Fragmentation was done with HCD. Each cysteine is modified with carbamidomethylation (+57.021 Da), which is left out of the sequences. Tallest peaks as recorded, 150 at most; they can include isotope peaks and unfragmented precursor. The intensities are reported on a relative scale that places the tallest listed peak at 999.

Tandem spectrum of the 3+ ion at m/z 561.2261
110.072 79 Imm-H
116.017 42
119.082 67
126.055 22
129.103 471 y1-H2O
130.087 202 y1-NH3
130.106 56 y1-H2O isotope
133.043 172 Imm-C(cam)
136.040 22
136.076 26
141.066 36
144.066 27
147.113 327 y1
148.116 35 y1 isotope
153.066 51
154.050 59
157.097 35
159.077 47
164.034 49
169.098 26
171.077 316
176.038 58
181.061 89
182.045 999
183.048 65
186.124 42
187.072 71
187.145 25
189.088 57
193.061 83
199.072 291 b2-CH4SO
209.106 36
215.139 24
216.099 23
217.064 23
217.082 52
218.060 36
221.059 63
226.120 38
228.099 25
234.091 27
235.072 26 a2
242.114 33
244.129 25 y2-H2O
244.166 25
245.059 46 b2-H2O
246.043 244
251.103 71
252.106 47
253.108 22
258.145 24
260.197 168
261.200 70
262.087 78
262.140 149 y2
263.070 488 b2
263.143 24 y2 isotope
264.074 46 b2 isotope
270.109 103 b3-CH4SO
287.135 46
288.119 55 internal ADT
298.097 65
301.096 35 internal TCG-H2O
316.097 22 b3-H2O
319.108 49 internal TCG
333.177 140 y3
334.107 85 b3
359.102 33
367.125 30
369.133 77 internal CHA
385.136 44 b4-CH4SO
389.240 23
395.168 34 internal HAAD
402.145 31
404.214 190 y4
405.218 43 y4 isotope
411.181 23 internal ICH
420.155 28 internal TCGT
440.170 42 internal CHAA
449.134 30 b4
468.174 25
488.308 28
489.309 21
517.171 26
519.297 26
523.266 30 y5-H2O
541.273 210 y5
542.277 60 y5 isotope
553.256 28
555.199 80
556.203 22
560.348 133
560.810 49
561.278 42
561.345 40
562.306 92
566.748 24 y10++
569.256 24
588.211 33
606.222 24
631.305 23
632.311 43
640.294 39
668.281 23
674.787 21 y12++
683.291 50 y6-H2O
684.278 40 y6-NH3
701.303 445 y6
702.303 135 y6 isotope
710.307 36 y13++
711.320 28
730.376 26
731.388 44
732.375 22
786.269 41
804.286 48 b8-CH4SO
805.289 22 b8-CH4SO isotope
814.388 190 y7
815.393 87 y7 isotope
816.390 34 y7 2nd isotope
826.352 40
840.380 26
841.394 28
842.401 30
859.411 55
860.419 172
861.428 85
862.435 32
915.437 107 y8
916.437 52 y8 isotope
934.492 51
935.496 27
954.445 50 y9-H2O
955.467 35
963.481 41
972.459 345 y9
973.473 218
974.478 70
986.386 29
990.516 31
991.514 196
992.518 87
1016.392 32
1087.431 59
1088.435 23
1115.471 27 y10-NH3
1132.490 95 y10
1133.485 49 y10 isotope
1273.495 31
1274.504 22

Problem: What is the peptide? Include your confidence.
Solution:
* DM(ox)ADTCGTICHAADK (confidence 0.99)

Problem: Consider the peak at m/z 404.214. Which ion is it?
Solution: What appears at m/z 404.214 is y4, namely the last 4 residues (AADK), charge 1+.